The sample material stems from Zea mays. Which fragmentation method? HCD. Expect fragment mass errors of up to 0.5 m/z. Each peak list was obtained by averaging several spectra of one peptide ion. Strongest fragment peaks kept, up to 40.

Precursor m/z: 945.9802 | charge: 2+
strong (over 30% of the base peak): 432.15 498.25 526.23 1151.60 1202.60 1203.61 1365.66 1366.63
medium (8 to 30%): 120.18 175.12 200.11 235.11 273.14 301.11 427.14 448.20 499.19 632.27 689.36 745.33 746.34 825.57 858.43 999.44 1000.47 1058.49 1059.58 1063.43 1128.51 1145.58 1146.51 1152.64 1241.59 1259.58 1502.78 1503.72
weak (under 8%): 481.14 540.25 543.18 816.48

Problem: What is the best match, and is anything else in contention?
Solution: AAVFHYGSISLIAEPC(cam)R 99%

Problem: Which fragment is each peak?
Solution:
* 175.12 = y1
* 432.15 = y3
* 632.27 = y5
* 745.33 = y6
* 858.43 = y7
* 1058.49 = y9
* 1145.58 = y10
* 1202.60 = y11
* 1365.66 = y12
* 1502.78 = y13
* 825.57 = y14^2
* 526.23 = b5
* 689.36 = b6
* 746.34 = b7
* 1259.58 = b12
* 543.18 = y4-18
* 1241.59 = b12-18
* 498.25 = a5
* 1128.51 = y10-17 or b11-18
* 120.18 = immonium F
* 1059.58 = y9+i
* 1203.61 = y11+i
* 1366.63 = y12+i
* 1503.72 = y13+i

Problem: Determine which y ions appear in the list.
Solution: y1, y3, y5, y6, y7, y9, y10, y11, y12, y13 and y14.